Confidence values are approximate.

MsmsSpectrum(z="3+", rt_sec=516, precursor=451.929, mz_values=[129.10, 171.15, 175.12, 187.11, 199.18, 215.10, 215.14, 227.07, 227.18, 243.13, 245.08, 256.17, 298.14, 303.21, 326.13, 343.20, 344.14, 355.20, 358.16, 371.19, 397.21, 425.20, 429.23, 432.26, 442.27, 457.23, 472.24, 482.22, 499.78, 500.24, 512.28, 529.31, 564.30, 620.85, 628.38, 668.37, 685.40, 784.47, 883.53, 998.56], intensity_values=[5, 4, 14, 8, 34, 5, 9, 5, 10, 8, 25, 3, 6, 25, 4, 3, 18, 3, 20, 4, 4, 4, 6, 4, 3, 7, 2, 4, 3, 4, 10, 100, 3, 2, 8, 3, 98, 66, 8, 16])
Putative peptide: LLEELASTPPRK
Estimated probability: 0.90
Chemical formula: C60H104N16O19; Cleavages seen: 5 of 11; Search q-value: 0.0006
Peak labels: y2 at 303.21, y6 at 685.40, y6++ at 343.20, y9 at 998.56, y9++ at 499.78, y10++ at 564.30, y11++ at 620.85, b2 at 227.18, y1-H2O at 129.10, y6-NH3 at 668.37, a2 at 199.18

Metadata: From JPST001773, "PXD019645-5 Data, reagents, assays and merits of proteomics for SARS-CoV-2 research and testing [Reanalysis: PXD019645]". The peptides come from proteins digested with trypsin. The peptides were measured on Orbitrap Fusion Lumos.